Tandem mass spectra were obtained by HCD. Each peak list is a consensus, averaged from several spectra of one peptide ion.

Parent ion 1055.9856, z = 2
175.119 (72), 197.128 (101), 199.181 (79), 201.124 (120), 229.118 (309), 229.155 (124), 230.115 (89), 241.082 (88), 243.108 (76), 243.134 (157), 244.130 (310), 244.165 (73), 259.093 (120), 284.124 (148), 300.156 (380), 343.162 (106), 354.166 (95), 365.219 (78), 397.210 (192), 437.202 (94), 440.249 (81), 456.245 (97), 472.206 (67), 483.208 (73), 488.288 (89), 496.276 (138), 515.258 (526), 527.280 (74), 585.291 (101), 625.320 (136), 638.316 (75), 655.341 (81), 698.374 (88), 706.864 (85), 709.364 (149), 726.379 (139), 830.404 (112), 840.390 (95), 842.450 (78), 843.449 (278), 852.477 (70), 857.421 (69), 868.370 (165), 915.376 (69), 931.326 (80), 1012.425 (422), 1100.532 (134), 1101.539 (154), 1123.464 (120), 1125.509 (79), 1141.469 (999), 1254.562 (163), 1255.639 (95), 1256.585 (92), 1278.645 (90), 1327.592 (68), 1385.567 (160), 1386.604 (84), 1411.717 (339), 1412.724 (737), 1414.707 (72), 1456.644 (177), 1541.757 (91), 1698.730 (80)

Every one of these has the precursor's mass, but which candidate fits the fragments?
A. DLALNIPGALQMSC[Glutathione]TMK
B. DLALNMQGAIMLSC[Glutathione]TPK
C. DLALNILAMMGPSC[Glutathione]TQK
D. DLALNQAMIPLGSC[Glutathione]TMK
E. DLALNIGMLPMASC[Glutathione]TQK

Candidate D: DLALNQAMIPLGSC[Glutathione]TMK. Matching the b and y ions to the spectrum gives 4 for A, 5 for B, 4 for C, 11 for D and 4 for E.

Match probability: 0.99
Ion assignments: 201.124 = a2, 229.118 = b2, 300.156 = b3, 527.280 = b5, 638.316 = b6-NH3, 655.341 = b6, 698.374 = a7, 709.364 = b7-NH3, 726.379 = b7, 840.390 = b8-NH3, 857.421 = b8, 931.326 = y6, 1123.464 = y8-H2O, 1141.469 = y8, 1254.562 = y9, 1456.644 = y11, 1698.730 = y13